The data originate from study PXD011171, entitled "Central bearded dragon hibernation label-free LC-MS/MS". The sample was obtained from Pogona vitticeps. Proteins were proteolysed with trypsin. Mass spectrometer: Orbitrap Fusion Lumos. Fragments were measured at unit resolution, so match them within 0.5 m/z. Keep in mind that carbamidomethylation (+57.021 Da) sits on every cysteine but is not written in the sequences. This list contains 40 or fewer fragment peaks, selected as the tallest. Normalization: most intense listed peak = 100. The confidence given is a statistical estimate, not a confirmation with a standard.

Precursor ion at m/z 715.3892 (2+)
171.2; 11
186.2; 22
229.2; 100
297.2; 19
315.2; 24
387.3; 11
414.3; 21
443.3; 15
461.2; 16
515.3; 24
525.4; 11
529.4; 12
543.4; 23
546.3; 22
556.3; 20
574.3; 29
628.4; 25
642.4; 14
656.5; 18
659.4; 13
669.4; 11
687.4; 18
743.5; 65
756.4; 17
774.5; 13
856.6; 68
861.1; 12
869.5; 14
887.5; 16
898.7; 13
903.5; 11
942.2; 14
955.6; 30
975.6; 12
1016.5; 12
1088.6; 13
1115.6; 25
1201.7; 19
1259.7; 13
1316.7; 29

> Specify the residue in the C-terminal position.
It is leucine or isoleucine (L/I).

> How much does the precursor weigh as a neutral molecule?
A neutral mass of 1428.764 Da follows from (m/z − 1.00728) × 2.

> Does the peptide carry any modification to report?
None.

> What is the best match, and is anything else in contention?
LGGSCVISLEGKPL
Estimated probability: 99%

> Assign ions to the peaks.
{"y(2)+": 229.2, "y(4)+": 414.3, "y(5)+": 543.4, "y(6)+": 656.5, "y(7)+": 743.5, "y(8)+": 856.6, "y(9)+": 955.6, "y(10)+": 1115.6, "y(12)+": 1259.7, "y(13)+": 1316.7, "b(2)+": 171.2, "b(4)+": 315.2, "b(6)+": 574.3, "b(7)+": 687.4, "b(8)+": 774.5, "b(9)+": 887.5, "b(10)+": 1016.5, "b(12)+": 1201.7, "y(5)-H2O+": 525.4, "b(4)-H2O+": 297.2, "b(6)-H2O+": 556.3, "b(7)-H2O+": 669.4, "b(8)-H2O+": 756.4, "b(9)-H2O+": 869.5, "a(6)+": 546.3}

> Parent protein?
Cofilin-1 (CFL1, A0ABM5F4G7), residues 153 to 166.

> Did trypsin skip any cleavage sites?
No, none.